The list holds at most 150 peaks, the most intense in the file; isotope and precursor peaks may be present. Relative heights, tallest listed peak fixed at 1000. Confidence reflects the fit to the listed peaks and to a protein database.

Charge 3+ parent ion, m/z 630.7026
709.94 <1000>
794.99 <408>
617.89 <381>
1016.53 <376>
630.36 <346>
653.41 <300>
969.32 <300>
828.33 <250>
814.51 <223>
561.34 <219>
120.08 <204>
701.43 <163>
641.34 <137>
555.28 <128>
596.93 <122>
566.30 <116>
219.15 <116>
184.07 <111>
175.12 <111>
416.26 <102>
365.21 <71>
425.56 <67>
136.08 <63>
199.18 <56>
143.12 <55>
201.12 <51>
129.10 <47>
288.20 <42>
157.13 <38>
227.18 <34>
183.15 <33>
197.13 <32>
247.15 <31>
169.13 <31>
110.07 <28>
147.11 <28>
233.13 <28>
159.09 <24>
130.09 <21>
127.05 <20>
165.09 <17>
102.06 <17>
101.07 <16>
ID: GDEGILALH(+57.02)ILTAQLIR
Confidence: 75%
Neutral mass: 1889.086 Da
Identified fragments:
y1+	175.12
y2+	288.20
y6+	701.43
y7+	814.51
y9++	561.34
y10++	617.89
y11++	653.41
y12++	709.94
y14++	794.99
internal IL-CO	199.18
internal IL	227.18
Imm-Q	101.07
Imm-E	102.06
Imm-H	110.07

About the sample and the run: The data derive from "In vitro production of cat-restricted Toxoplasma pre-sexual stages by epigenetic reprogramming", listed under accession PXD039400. The study covers Homo sapiens and Toxoplasma gondii RH. Sample details: strain: RH AP2XII-1 mAID / AP2XI-2 mAID; material: infected human foreskin fibroblast cells; genotype: AP2XII-1 and AP2XI-2 conditional double knockdown (auxin-inducible degron); treatment: indole-3-acetic acid (AP2 depletion); time: 48 h; medium: DMEM with 10% fetal bovine serum. Protease: trypsin. Spectra from Q Exactive HF.